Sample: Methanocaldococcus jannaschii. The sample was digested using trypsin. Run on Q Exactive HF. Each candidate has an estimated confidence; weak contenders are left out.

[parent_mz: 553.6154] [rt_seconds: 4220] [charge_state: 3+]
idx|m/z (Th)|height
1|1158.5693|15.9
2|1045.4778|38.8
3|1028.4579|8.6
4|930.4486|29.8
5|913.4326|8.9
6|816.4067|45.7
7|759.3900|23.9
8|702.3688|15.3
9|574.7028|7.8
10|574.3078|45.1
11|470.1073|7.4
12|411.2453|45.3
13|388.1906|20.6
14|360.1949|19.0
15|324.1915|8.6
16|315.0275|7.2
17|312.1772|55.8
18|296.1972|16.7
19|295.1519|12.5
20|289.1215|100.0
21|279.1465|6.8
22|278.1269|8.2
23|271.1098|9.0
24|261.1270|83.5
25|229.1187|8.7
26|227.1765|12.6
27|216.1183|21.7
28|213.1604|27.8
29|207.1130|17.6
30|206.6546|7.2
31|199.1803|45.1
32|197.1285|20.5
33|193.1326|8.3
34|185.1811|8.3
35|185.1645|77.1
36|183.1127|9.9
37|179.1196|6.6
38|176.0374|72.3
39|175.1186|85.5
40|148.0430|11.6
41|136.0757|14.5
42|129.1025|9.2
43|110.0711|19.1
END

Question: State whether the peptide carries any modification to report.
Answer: Yes, it has formylation on the N-terminus and oxidation on M1.

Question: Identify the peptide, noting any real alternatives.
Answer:
1. (+27.99)-M(+15.99)IVILDNGGQYVHR, 90%

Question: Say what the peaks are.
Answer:
| m/z | ion |
|---|---|
| 110.0711 | imm H |
| 136.0757 | imm Y |
| 148.0430 | a(1) |
| 175.1186 | y(1) |
| 176.0374 | b(1) |
| 185.1645 | internal IV-CO |
| 199.1803 | internal IL-CO |
| 213.1604 | internal IV |
| 227.1765 | internal IL |
| 229.1187 | internal LD |
| 261.1270 | a(2) |
| 271.1098 | b(2)-H2O |
| 279.1465 | y(4)-NH3++ |
| 289.1215 | b(2) |
| 295.1519 | y(2)-NH3 |
| 312.1772 | y(2) |
| 324.1915 | b(3)-CH4SO |
| 360.1949 | a(3) |
| 388.1906 | b(3) |
| 411.2453 | y(3) |
| 574.3078 | y(4) |
| 702.3688 | y(5) |
| 759.3900 | y(6) |
| 816.4067 | y(7) |
| 913.4326 | y(8)-NH3 |
| 930.4486 | y(8) |
| 1028.4579 | y(9)-NH3 |
| 1045.4778 | y(9) |
| 1158.5693 | y(10) |